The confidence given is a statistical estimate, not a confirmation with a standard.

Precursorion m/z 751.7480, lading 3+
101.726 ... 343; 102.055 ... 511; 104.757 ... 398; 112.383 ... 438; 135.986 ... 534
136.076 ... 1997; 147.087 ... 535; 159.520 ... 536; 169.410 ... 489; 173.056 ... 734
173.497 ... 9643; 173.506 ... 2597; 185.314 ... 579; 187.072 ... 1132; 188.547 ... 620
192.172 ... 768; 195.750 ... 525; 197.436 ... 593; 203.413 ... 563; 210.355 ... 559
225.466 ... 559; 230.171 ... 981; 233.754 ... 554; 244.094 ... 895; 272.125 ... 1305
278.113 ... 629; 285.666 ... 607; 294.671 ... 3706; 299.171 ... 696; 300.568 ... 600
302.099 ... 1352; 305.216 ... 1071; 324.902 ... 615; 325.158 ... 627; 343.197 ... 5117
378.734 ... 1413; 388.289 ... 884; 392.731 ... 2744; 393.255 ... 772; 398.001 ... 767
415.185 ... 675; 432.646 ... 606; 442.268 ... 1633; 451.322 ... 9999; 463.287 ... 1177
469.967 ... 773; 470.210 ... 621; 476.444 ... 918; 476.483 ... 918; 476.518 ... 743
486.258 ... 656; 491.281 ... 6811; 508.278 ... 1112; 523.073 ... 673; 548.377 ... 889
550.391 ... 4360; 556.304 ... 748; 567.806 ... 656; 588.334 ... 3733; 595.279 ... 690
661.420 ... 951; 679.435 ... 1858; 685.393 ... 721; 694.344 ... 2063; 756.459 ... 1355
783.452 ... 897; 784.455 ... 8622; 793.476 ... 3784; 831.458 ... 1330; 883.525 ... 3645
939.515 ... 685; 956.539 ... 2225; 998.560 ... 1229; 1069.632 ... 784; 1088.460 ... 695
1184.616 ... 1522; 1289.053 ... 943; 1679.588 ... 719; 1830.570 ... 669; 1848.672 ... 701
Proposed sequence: [+304.2071]-GQ[+0.9840]PPVVDGELYNEVK[+304.2071]
Confidence: 95%
Modified residues: a TMTpro tag on the N-terminus, deamidation on Q2 and a TMTpro tag on K15 | Precursor error: +1.6 ppm | Protein: Nuclear migration protein nudC (Nudc, O35685) | Organism: Mus musculus | Order not shown by the fragments: G1-Q2, G8-E9
Peak identities:
451.322,y1
550.391,y2
679.435,y3
793.476,y4
956.539,y5
1069.632,y6
491.281,b2
588.334,b3
685.393,b4
784.455,b5
883.525,b6
998.560,b7
1184.616,b9
661.420,y3-H2O
939.515,y5-NH3
463.287,a2
756.459,a5
173.056,internal-DG
187.072,internal-GE
244.094,internal-NE
272.125,internal-VDG
278.113,internal-YN
302.099,internal-DGE
415.185,internal-DGEL
508.278,internal-PPVVD
102.055,immonium E
136.076,immonium Y
305.216,cleaved tag

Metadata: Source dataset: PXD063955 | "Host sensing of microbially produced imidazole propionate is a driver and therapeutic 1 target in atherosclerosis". The sample was taken from Mus musculus. The enzyme used for digestion was trypsin. Fragmentation was carried out by HCD, with Orbitrap Fusion as the instrument.